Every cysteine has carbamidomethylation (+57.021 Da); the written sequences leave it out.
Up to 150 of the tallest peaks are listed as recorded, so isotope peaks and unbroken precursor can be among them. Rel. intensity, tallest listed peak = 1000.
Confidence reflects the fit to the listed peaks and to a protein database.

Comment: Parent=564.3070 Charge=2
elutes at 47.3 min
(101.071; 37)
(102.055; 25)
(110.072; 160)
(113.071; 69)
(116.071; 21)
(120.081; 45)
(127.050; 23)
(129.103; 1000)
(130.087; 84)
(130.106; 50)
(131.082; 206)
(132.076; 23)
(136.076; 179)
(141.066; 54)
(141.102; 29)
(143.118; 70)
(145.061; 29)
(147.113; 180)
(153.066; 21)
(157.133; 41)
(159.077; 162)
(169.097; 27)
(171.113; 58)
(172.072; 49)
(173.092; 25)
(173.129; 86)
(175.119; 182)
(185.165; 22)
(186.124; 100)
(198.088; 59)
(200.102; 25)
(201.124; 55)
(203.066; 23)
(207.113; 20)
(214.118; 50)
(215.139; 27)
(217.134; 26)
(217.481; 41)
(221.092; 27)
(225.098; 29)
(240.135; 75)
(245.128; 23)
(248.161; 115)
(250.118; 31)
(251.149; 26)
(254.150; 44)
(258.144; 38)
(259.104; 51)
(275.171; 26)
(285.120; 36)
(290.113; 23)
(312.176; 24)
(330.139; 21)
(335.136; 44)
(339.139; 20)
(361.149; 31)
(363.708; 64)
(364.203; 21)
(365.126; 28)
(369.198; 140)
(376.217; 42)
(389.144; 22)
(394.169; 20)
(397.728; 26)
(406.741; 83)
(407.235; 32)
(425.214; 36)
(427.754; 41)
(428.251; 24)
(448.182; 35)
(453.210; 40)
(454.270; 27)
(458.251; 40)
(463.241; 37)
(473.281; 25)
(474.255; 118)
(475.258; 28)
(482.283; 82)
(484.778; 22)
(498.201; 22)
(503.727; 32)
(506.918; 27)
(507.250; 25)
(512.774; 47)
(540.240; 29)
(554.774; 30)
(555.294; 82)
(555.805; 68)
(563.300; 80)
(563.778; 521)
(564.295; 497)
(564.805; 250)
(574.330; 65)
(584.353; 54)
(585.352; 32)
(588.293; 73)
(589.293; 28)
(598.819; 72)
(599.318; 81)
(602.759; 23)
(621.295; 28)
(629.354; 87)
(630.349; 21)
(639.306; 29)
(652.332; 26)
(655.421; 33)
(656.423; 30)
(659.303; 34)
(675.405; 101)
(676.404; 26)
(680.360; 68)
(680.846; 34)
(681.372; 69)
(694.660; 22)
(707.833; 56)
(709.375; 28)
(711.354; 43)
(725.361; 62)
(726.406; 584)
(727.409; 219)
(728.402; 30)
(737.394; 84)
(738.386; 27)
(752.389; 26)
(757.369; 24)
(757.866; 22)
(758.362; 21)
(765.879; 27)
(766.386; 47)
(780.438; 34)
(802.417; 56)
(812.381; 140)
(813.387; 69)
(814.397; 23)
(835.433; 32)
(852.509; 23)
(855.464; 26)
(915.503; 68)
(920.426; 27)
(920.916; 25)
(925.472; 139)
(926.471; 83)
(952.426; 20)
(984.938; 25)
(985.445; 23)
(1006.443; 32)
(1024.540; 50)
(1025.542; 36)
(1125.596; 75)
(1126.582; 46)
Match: SDLHSVLTQK
Assignment confidence: 90%
Modifications: none | Theoretical neutral mass: 1126.5982 Da | Mass error: +1.1 ppm | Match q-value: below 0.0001 | Residues the ladder does not order: S1-D2
Assignments: 101.071 imm Q | 110.072 imm H | 129.103 y1-H2O | 130.087 y1-NH3 | 130.106 y1-H2O+i | 147.113 y1 | 203.066 b2 | 258.144 y2-NH3 | 275.171 y2 | 376.217 y3 | 397.728 y7-H2O^2 | 406.741 y7^2 | 425.214 a4 | 453.210 b4 | 454.270 y8-H2O^2 | 540.240 b5 | 555.294 p-H2O^2 | 621.295 b6-H2O | 639.306 b6 | 675.405 y6 | 676.404 y6+i | 752.389 b7 | 835.433 b8-H2O
Probably co-isolated: ASGNYATVISHNPETK/3 at m/z 563.61, with 159.077 b2 | 248.161 y2 | 330.139 b4 | 474.255 y4 | 588.293 y5 | 925.472 y8 | 1024.540 y9

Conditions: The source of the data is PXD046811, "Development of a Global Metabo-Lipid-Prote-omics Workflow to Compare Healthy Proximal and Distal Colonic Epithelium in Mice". Source species: Mus musculus. Experimental condition: genotype: wild type; health: healthy. Proteins were proteolysed with trypsin. Acquisition details: instrument Q Exactive HF-X, fragmentation HCD.